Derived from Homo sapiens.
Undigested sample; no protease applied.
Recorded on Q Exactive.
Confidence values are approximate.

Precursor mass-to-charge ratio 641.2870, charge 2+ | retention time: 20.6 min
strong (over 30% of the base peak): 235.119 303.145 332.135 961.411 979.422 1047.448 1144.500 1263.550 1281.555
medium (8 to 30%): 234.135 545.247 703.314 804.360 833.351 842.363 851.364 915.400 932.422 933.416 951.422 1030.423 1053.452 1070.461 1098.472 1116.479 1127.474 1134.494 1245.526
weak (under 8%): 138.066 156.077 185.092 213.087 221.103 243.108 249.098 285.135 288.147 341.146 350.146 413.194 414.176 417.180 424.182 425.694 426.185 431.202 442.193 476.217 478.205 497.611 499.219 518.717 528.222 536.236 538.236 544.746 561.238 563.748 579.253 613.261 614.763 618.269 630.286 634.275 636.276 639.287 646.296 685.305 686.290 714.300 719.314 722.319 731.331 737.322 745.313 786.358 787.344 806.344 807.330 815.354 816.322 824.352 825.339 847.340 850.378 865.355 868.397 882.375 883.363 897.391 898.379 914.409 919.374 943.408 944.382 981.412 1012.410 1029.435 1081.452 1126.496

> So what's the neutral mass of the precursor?
The neutral mass is 1280.559 Da, from (m/z − 1.00728) × 2.

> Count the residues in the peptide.
Residues: 11.

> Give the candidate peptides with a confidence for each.
HPDQTGTNQHF
Confidence in the match: 99%

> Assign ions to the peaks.
185.092 is int(PD-CO) | 213.087 is int(PD) | 235.119 is b2 | 243.108 is int(NQ) | 285.135 is y2-H2O | 303.145 is y2 | 332.135 is b3-H2O | 341.146 is int(PDQ) | 350.146 is b3 | 413.194 is y3-H2O | 414.176 is y3-NH3 | 417.180 is b8-H2O^2 | 426.185 is b8^2 | 431.202 is y3 | 442.193 is int(PDQT) | 478.205 is b4 | 528.222 is y4-NH3 | 545.247 is y4 | 561.238 is b5-H2O | 563.748 is y10-H2O^2 | 579.253 is b5 | 636.276 is b6 | 646.296 is y5 | 685.305 is y6-H2O | 686.290 is y6-NH3 | 703.314 is y6 | 719.314 is b7-H2O | 737.322 is b7 | 786.358 is y7-H2O | 787.344 is y7-NH3 | 804.360 is y7 | 833.351 is b8-H2O | 851.364 is b8 | 914.409 is y8-H2O | 915.400 is y8-NH3 | 932.422 is y8 | 951.422 is a9 | 961.411 is b9-H2O | 979.422 is b9 | 1029.435 is y9-H2O | 1030.423 is y9-NH3 | 1047.448 is y9 | 1098.472 is b10-H2O | 1116.479 is b10 | 1126.496 is y10-H2O | 1127.474 is y10-NH3 | 1144.500 is y10 | 1281.555 is p

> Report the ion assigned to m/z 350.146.
Ion: b3. m/z: 350.146. Corresponds to the first 3 residues (HPD), charge 1+.

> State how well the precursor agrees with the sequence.
Against the calculated m/z of 641.2840, the error is +4.7 ppm.

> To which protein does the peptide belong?
Whirlin (WHRN, Q9P202), residues 711 to 721.